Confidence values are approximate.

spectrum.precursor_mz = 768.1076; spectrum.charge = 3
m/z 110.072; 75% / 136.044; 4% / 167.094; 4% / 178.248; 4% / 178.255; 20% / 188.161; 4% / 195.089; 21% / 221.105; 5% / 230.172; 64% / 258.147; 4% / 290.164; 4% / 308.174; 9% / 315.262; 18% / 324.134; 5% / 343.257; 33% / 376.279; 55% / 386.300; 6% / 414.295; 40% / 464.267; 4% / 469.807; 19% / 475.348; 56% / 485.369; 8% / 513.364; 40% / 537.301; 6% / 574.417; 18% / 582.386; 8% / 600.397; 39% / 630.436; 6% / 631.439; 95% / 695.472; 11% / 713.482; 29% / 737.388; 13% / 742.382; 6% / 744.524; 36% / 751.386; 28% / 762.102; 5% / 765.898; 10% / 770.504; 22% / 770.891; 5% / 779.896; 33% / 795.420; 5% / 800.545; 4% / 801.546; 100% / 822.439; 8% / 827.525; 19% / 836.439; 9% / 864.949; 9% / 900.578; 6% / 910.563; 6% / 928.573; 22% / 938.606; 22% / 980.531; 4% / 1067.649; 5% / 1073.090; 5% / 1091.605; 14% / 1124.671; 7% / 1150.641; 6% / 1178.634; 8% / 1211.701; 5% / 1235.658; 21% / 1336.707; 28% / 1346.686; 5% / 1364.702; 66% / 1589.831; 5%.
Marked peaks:
* 376.279 = y1
* 475.348 = y2
* 574.417 = y3
* 631.439 = y4
* 744.524 = y5
* 801.546 = y6
* 938.606 = y7
* 469.807 = y7++
* 1067.649 = y8
* 1124.671 = y9
* 1211.701 = y10
* 1589.831 = y14
* 795.420 = y14++
* 980.531 = y18++
* 343.257 = b1
* 414.295 = b2
* 513.364 = b3
* 600.397 = b4
* 713.482 = b5
* 770.504 = b6
* 827.525 = b7
* 928.573 = b8
* 1091.605 = b9
* 1178.634 = b10
* 1235.658 = b11
* 1364.702 = b12
* 751.386 = b13++
* 779.896 = b14++
* 836.439 = b15++
* 864.949 = b16++
* 582.386 = b4-H2O
* 695.472 = b5-H2O
* 910.563 = b8-H2O
* 1346.686 = b12-H2O
* 742.382 = b13-H2O++
* 770.891 = b14-H2O++
* 315.262 = a1
* 386.300 = a2
* 485.369 = a3
* 900.578 = a8
* 1150.641 = a10
* 1336.707 = a12
* 762.102 = parent-H2O+++
* 167.094 = internal HG-CO
* 195.089 = internal HG
* 258.147 = internal AVS
* 308.174 = internal HGI
* 324.134 = internal GEH
* 110.072 = imm. H
* 230.172 = tag ion
Shortlist:
- (+229.16)-LAVSLGGTM(+31.99)SGEHGIGVVK(+229.16)	90%
PTMs: a TMT 6/10/11-plex tag on the N-terminus, dioxidation on M9 and a TMT 6/10/11-plex tag on K19
Mass error: +10.5 ppm
Matched intensity: 92%
Protein's organism: Desulfitobacterium hafniense
Residues the ladder does not order: none

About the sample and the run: Source organism: Desulfitobacterium hafniense DCB-2. Experimental condition: strain: DCB-2; material: cells; extract: OFF-Gel peptide fraction; fraction: 09. Enzyme: trypsin. Run on Orbitrap Fusion Lumos, fragmented with HCD.